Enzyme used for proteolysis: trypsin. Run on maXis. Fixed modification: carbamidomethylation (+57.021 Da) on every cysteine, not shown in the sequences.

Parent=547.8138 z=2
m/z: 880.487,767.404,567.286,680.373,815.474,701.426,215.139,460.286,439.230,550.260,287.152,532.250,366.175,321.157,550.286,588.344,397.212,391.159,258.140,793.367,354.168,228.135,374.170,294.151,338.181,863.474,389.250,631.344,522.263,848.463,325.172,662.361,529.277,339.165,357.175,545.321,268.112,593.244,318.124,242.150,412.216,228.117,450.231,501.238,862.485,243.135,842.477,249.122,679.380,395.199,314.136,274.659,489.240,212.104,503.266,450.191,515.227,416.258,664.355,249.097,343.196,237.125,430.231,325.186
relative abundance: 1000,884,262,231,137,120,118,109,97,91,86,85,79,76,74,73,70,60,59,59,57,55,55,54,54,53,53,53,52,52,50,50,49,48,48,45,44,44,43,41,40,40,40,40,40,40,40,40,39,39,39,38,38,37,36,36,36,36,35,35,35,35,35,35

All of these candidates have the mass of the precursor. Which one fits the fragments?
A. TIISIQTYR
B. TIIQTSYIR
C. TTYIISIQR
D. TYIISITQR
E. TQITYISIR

Answer: A

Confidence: 0.99
Ions assigned:
215.139,b2
242.150,int. IQ
321.157,y2-17
325.186,int. IQT-18
338.181,y2
343.196,int. IQT
430.231,int. SIQT
439.230,y3
550.260,y4-17
567.286,y4
662.361,y5-18
680.373,y5
767.404,y6
862.485,y7-18
863.474,y7-17
880.487,y7